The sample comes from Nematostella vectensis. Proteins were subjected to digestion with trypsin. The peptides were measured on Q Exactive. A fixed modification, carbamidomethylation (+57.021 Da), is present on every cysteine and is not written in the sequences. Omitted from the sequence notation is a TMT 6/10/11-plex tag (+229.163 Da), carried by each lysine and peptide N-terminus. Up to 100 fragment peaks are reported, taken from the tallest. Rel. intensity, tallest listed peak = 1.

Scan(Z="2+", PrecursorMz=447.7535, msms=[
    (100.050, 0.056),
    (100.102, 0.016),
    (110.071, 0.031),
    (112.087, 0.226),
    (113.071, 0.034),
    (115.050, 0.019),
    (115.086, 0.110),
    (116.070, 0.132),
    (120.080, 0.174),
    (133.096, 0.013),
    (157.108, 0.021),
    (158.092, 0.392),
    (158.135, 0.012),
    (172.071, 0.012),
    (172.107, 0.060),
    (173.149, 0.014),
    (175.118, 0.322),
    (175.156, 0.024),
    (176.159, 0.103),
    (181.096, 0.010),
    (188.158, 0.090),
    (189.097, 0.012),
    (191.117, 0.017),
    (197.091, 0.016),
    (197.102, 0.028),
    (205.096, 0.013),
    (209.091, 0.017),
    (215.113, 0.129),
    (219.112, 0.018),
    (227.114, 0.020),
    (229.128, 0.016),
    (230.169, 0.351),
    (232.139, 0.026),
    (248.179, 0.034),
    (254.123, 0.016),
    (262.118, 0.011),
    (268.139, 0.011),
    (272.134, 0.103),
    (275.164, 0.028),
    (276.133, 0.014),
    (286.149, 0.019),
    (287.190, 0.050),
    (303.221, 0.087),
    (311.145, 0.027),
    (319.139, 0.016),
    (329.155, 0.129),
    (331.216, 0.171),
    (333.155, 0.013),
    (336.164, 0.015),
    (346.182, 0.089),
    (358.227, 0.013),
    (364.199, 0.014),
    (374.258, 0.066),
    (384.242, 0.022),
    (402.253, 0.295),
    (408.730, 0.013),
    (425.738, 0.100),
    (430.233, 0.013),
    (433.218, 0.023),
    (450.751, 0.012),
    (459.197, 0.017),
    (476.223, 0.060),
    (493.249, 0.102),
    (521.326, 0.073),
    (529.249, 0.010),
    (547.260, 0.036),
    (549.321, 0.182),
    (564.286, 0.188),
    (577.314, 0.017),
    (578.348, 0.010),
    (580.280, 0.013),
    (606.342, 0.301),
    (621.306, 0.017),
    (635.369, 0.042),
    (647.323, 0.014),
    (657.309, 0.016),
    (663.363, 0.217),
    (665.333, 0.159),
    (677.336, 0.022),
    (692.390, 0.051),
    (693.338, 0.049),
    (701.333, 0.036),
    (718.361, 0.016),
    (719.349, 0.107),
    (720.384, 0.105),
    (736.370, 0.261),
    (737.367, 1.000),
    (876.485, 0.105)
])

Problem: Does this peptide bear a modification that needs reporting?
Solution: No modification to report.

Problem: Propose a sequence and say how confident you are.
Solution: TAFGGGR
Assignment confidence: 98%
Runners-up: -

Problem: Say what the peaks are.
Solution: 112.09 is imm R-NH3 | 115.05 is int(GG) | 120.08 is imm F | 157.11 is y1-H2O | 158.09 is y1-NH3 | 172.07 is int(GGG) | 175.12 is y1 | 191.12 is int(AF-CO) | 205.10 is int(FG) | 215.11 is y2-NH3 | 219.11 is int(AF) | 230.17 is tag ion | 232.14 is y2 | 262.12 is int(FGG) | 272.13 is y3-NH3 | 276.13 is int(AFG) | 303.22 is a1 | 319.14 is int(FGGG) | 329.16 is y4-NH3 | 331.22 is b1 | 333.16 is int(AFGG) | 346.18 is y4 | 374.26 is a2 | 384.24 is b2-H2O | 402.25 is b2 | 476.22 is y5-NH3 | 493.25 is y5 | 521.33 is a3 | 547.26 is y6-NH3 | 549.32 is b3 | 564.29 is y6 | 578.35 is a4 | 606.34 is b4 | 635.37 is a5 | 663.36 is b5 | 692.39 is a6 | 720.38 is b6

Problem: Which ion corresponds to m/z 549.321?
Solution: The ion at m/z 549.321 is b3, corresponding to the first 3 residues (TAF), charge 1+.

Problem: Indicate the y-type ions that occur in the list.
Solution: y1, y2, y4, y5 and y6.

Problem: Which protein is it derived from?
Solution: 40S ribosomal protein S24 (NEMVEDRAFT_v1g244934, A7SFM1), residues 63 to 69.

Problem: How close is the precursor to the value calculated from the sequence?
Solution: Calculated m/z: 447.7534; error: +0.3 ppm.